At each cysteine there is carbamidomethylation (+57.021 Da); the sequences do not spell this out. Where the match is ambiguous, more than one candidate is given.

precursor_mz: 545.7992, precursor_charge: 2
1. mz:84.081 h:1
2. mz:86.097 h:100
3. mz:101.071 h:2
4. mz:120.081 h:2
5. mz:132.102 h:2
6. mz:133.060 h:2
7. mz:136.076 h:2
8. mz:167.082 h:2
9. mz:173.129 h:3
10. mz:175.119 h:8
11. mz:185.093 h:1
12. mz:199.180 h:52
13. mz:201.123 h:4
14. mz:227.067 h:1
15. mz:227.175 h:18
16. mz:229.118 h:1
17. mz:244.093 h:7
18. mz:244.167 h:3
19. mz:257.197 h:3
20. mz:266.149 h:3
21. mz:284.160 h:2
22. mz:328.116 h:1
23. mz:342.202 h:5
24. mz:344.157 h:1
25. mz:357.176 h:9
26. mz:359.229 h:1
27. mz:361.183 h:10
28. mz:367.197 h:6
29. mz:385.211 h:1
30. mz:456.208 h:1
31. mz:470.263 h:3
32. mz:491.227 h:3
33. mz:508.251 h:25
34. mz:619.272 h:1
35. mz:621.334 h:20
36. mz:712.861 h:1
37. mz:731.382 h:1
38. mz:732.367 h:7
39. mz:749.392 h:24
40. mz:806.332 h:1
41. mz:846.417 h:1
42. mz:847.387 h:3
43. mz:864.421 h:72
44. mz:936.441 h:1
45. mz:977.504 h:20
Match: ILDQLFGER - very strong
Modified residues: none
Explained intensity: 91%
Cleavages seen: 7 of 8
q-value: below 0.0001
Protein: Sulfite reductase [NADPH] subunit beta (SMACR_07163, A0A8S8ZTY8)
Location: 479-487
Taxon: Sordaria macrospora
Observed mass: 1089.584 Da
Fragment assignments: Imm-L/I = 86.097, Imm-Q = 101.071, Imm-F = 120.081, y1 = 175.119, a2 = 199.180, internal LD-CO = 201.123, b2 = 227.175, internal LD = 229.118, internal DQ = 244.093, b3 = 342.202, y3-NH3 = 344.157, internal LDQ = 357.176, y3 = 361.183, b4 = 470.263, y4-NH3 = 491.227, y4 = 508.251, y5 = 621.334, y6-H2O = 731.382, y6-NH3 = 732.367, y6 = 749.392, y7-H2O = 846.417, y7-NH3 = 847.387, y7 = 864.421, y8 = 977.504

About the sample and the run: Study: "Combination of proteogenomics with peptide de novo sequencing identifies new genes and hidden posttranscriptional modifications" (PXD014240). Sample origin: Sordaria macrospora. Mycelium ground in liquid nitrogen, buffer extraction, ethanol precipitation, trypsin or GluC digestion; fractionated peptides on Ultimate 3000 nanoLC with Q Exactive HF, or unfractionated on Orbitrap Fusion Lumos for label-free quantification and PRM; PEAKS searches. Recorded for this sample: strain: R19027 (wild type); genotype: wild type; genome: PRJNA391581; material: mycelium; time: 7 days; medium: BMM liquid medium; method: trypsin digestion, pH 8. Digestion of the proteins employed trypsin.